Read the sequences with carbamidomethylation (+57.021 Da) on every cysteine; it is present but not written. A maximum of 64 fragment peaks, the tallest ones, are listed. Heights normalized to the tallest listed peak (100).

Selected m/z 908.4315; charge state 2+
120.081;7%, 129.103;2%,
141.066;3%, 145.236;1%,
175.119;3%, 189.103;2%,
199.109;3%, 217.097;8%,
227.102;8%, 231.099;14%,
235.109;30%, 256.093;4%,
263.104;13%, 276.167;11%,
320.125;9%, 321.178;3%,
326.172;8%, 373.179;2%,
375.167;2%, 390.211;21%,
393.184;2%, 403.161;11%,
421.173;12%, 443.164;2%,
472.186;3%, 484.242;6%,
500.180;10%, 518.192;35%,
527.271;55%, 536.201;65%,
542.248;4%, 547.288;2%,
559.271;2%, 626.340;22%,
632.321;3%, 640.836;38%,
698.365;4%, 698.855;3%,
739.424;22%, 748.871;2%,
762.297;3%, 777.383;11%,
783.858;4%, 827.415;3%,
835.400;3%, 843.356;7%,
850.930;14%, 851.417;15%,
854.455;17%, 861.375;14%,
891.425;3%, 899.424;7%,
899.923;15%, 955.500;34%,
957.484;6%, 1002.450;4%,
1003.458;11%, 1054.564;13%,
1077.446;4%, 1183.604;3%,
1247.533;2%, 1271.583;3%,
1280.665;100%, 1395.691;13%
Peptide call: N[+0.9840]FGTDPEVTDLVHNTR (confidence 0.99)
PTMs: deamidation on N1 | Theoretical neutral mass: 1814.8435 Da | Mass error: +2.7 ppm | From protein: Carboxypeptidase D (CPD, O75976) | Position in protein: 584-599 | Organism: Homo sapiens
Fragment matches:
1280.665 → y11
536.201 → b5
527.271 → y4
640.836 → y11²⁺
518.192 → b5-H2O
955.500 → y8
235.109 → a2
739.424 → y6
626.340 → y5
390.211 → y3
854.455 → y7
899.923 → parent-NH3²⁺
1054.564 → y9
263.104 → b2
1395.691 → y12
421.173 → b4
276.167 → y2
403.161 → b4-H2O
777.383 → y14²⁺
320.125 → b3
227.102 → int(PE)
326.172 → int(PEV)
120.081 → imm F
843.356 → b8-H2O
899.424 → parent-H2O²⁺
542.248 → int(PEVTD)
1077.446 → b10
175.119 → y1
762.297 → b7
1271.583 → b12-H2O
199.109 → int(PE-CO)
632.321 → y11-NH3²⁺
1183.604 → y10
748.871 → y13²⁺

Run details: Species of origin: Homo sapiens. Peptides were produced with trypsin as the protease. Fragmentation = HCD.